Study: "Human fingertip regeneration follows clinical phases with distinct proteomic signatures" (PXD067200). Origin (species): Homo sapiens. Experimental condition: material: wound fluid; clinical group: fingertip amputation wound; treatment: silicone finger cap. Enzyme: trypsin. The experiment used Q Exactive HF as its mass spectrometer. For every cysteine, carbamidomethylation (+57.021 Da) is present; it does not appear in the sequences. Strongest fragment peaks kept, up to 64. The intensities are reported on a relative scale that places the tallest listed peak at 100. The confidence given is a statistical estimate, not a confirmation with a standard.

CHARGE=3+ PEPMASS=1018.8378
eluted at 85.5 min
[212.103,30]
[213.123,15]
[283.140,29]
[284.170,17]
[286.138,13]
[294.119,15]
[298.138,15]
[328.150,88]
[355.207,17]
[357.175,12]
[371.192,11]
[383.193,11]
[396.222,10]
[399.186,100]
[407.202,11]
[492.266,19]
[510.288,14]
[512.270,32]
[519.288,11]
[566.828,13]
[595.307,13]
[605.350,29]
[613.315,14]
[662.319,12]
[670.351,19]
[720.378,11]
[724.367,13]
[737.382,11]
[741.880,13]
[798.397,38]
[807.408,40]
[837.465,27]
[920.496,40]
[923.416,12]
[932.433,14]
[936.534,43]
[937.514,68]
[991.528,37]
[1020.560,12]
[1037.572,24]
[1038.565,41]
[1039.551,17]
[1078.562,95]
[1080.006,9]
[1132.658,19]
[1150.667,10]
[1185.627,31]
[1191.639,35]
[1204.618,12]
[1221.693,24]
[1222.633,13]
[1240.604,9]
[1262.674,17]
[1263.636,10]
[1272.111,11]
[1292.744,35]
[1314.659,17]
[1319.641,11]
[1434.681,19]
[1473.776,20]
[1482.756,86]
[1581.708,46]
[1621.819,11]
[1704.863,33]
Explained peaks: 284.17 (y2+) | 355.21 (y3+) | 492.27 (y4+) | 605.35 (y5+) | 720.38 (y6+) | 807.41 (y7+) | 920.50 (y8+) | 991.53 (y9+) | 1078.56 (y10+) | 1191.64 (y11+) | 1262.67 (y12+) | 1473.78 (y14+) | 737.38 (y14++) | 1272.11 (y24++) | 213.12 (b2+) | 328.15 (b3+) | 399.19 (b4+) | 512.27 (b5+) | 613.32 (b6+) | 798.40 (b8+) | 1204.62 (b12+) | 1319.64 (b13+) | 1434.68 (b14+) | 1581.71 (b15+) | 932.43 (b18++) | 595.31 (b6-H2O+) | 923.42 (b18-H2O++) | 371.19 (a4+) | 212.10 (internal PN) | 283.14 (internal PNA) | 396.22 (internal PNAL)
Best candidate: (ac)-VADALTNAVAHVDDM(ox)PNALSALSDLHAHK (prob. 90%)
Modified residues: acetylation on the N-terminus and oxidation on M15; Elemental formula: C130H208N38O45S; Monoisotopic mass: 3053.4876 Da; Precursor mass error: +1.3 ppm; Matched intensity: 56%; Bonds covered: 21 of 28; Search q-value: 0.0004; Protein's organism: Homo sapiens; Observed mass: 3053.492 Da; Residues the ladder does not order: V1-A2, N7-A8, V9-V12, P16-N17, H28-K29